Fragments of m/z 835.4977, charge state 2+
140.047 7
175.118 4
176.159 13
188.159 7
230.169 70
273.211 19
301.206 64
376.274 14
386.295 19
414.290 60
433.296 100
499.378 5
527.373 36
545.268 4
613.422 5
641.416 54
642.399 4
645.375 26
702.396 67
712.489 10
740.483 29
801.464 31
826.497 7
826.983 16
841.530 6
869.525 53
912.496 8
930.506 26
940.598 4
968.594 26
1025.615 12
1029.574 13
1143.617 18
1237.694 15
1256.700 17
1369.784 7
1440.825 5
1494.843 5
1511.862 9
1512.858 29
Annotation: 376.274 y1, 433.296 y2, 645.375 y4, 702.396 y5, 801.464 y6, 930.506 y7, 1029.574 y8, 1143.617 y9, 1256.700 y10, 1369.784 y11, 301.206 b1, 414.290 b2, 527.373 b3, 641.416 b4, 740.483 b5, 869.525 b6, 968.594 b7, 1025.615 b8, 1237.694 b10, 912.496 y7-H2O, 273.211 a1, 386.295 a2, 499.378 a3, 613.422 a4, 712.489 a5, 841.530 a6, 940.598 a7, 826.497 prec-H2O^2, 826.983 prec-NH3^2, 230.169 tag ion
Possible sequences:
1) [+229.1629]-AILNVEVGPDGK[+229.1629]: 99%
PTMs: a TMT 6/10/11-plex tag on the N-terminus and a TMT 6/10/11-plex tag on K12; Chemical formula: C69[13C]8H130N16[15N]2O22; Monoisotopic mass: 1668.9816 Da; Precursor mass error: -0.5 ppm; Precursor neutral mass: 1668.981 Da; Order not fixed by the main ion series: P9-D10

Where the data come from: Sample origin: Nematostella vectensis. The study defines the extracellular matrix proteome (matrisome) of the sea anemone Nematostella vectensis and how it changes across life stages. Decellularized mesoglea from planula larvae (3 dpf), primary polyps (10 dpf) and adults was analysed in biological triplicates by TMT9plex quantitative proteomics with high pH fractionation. Conditions of this sample: material: decellularized mesoglea (extracellular matrix). Digestion of the proteins employed trypsin. Acquisition was done on Q Exactive.